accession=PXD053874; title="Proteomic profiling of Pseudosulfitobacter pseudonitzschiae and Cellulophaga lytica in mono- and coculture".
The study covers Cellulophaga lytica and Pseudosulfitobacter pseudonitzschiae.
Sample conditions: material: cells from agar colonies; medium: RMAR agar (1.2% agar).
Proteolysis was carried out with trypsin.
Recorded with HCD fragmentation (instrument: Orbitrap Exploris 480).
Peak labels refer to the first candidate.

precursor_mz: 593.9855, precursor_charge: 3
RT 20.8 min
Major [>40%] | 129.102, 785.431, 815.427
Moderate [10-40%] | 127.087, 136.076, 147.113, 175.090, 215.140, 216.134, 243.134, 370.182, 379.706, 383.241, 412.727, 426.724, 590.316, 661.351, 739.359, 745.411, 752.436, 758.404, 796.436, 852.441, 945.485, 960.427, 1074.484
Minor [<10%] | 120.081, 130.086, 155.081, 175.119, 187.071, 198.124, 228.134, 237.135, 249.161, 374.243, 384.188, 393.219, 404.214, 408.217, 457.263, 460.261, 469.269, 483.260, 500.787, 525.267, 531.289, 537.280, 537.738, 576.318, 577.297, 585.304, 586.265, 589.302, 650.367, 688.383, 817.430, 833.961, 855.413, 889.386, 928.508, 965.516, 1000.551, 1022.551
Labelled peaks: 147.11 y1, 374.24 y3, 590.32 y5, 661.35 y6, 758.40 y7, 379.71 y7++, 815.43 y8, 408.22 y8++, 928.51 y9, 525.27 b5, 739.36 b7, 370.18 b7++, 852.44 b8, 426.72 b8++, 965.52 b9, 483.26 b9++, 1022.55 b10, 817.43 b16++, 129.10 y1-H2O, 130.09 y1-NH3, 175.09 a2
Candidates:
1) AMKGHVDLLGPASEVQK (99%)
Modified residues: none
Formula: C77H130N22O24S
Precursor error: -0.1 ppm
Explained intensity: 43%
From protein: Butyryl-CoA dehydrogenase (Celly_2543, F0RIL6)
Location: 428-444
Precursor neutral mass: 1778.935 Da
Order taken from the database: A1-H5, V6-D7, S13-E14, V15-Q16